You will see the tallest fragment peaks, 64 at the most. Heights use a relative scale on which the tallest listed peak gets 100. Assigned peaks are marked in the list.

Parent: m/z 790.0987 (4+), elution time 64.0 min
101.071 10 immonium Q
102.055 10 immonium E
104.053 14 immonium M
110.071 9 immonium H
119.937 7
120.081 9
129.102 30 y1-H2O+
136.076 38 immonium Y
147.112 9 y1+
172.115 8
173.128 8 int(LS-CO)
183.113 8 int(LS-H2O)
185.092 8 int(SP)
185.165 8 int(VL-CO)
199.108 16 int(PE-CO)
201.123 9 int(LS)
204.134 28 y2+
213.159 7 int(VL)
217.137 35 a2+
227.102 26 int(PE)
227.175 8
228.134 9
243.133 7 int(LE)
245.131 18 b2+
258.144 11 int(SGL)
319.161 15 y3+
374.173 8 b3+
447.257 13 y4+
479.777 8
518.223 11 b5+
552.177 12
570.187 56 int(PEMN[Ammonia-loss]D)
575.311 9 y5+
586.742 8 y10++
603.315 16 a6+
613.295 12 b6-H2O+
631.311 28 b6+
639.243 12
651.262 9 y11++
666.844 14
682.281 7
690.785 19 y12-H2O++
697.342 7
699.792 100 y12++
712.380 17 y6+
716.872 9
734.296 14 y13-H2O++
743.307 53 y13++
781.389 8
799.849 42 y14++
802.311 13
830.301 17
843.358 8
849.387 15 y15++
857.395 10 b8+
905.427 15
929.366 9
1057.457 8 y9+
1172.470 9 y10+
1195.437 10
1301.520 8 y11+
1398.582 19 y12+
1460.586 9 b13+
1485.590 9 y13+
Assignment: MLESGLPEMN[Ammonia-loss]DPYVLSPEDDDDHQKDGK, probability 70% / other, probability 30%
Observed mass: 3156.366 Da

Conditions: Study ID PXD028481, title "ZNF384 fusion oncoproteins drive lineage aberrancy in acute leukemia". Material from Homo sapiens was analysed. The protease used was trypsin. Instrument and fragmentation method: Q Exactive, HCD.